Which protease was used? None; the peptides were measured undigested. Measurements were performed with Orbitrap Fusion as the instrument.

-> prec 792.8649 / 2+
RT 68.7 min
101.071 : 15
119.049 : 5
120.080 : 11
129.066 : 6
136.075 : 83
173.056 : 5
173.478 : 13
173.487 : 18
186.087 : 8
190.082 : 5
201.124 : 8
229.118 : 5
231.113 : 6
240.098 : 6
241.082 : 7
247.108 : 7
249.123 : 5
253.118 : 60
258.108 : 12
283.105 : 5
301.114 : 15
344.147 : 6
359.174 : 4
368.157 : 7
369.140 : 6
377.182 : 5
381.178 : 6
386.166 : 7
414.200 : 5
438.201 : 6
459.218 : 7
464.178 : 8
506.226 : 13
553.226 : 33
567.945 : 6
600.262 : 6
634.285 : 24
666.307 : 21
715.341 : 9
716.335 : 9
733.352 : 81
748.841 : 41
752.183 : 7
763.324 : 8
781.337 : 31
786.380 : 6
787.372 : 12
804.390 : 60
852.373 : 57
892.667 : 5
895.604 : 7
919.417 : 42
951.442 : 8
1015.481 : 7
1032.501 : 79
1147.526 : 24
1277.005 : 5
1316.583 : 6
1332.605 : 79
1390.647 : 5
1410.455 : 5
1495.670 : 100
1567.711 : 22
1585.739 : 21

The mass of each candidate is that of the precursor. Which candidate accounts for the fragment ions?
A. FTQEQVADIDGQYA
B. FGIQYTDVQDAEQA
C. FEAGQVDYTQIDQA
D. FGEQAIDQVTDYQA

Best fit: A
How many b and y ions match? 19 for A, 1 for B, 1 for C and 2 for D.

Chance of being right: 0.99
Annotation: 101.071 is immonium Q | 120.080 is immonium F | 136.075 is immonium Y | 173.056 is int. DG | 186.087 is int. GQ | 201.124 is int. DI-CO | 229.118 is int. DI | 231.113 is b2-H2O | 240.098 is int. QE-H2O | 249.123 is b2 | 253.118 is y2 | 258.108 is int. QE | 301.114 is int. DGQ | 344.147 is int. DID | 359.174 is b3-H2O | 368.157 is int. QEQ-H2O | 377.182 is b3 | 381.178 is y3 | 386.166 is int. QEQ | 414.200 is int. QVAD | 438.201 is y4 | 464.178 is int. DGQY | 506.226 is b4 | 553.226 is y5 | 634.285 is b5 | 666.307 is y6 | 715.341 is b6-H2O | 733.352 is b6 | 763.324 is y7-H2O | 781.337 is y7 | 786.380 is b7-H2O | 804.390 is b7 | 852.373 is y8 | 919.417 is b8 | 951.442 is y9 | 1015.481 is b9-NH3 | 1032.501 is b9 | 1147.526 is b10 | 1332.605 is b12 | 1495.670 is b13